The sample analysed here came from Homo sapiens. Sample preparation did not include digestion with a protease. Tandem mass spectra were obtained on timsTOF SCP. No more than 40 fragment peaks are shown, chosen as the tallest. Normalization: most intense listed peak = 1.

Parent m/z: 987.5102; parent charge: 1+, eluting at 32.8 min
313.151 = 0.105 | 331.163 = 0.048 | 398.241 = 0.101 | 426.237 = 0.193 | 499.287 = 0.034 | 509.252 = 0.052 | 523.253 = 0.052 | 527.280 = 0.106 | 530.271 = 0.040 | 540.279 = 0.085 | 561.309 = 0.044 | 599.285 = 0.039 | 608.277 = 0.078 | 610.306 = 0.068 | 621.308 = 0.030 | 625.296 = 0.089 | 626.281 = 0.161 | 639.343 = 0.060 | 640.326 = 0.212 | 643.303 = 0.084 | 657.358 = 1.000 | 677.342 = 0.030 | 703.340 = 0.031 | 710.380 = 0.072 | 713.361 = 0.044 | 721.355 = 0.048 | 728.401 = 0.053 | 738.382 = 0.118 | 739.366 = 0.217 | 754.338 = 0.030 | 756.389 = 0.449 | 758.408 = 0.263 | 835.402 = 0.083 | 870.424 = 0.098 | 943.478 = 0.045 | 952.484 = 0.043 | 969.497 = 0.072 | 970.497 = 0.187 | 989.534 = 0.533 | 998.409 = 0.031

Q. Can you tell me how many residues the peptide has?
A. Number of residues: 9.

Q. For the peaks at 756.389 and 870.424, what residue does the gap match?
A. The gap comes to 114.035. The residue that fits is asparagine (N), residue mass 114.043.

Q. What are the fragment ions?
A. {"657.358": "y6", "758.408": "y7 +T", "331.163": "b3 +TQT", "643.303": "b6 +PTN", "756.389": "b7 +I", "870.424": "b8 +N", "639.343": "y6-H2O", "640.326": "y6-NH3", "625.296": "b6-H2O", "626.281": "b6-NH3", "738.382": "b7-H2O", "739.366": "b7-NH3", "728.401": "a7", "969.497": "p-H2O", "970.497": "p-NH3", "313.151": "internal-PTN", "426.237": "internal-PTNI", "540.279": "internal-PTNIN"}

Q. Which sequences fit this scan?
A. TQTPTNINV (confidence 99%)

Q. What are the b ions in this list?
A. b3, b6, b7 and b8.